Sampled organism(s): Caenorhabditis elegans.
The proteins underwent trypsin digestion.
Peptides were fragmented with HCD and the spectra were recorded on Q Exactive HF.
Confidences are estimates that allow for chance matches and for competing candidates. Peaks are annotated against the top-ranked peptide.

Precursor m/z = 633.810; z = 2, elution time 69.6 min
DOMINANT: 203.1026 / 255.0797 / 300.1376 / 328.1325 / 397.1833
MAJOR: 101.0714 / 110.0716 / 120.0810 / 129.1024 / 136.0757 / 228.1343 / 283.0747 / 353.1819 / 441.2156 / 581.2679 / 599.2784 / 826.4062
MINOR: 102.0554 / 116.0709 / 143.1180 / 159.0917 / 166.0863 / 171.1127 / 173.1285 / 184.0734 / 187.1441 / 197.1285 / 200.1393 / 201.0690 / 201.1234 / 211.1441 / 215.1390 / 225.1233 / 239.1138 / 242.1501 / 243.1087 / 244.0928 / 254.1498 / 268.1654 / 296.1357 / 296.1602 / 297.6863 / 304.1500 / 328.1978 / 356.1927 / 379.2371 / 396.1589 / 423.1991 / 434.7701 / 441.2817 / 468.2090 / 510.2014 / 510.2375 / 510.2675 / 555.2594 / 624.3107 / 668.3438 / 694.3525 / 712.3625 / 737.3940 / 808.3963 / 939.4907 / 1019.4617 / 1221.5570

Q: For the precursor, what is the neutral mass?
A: The m/z less the proton mass (1.00728), all multiplied by 2, is 1265.605 Da.

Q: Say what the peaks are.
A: y2 +PS (203.1026), y3 +T (304.1500), y6 +GTH (599.2784), y7 +I (712.3625), y9 +LN (939.4907), b2 +C[Nethylmaleimide]V (328.1325), b3 +L (441.2156), b4 +N (555.2594), b5 +I (668.3438), b7 +GT (826.4062), y4-H2O (423.1991), y6-H2O (581.2679), y7-H2O (694.3525), b7-H2O (808.3963), a1 (201.0690), int GTH (296.1357), int GTHT (397.1833), imm H (110.0716)

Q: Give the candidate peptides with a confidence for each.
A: C[Nethylmaleimide]VLNIGTHTPS [confident, 99%]

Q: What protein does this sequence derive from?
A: Fructose-bisphosphate aldolase 2 (aldo-2, P46563), residues 153 to 163.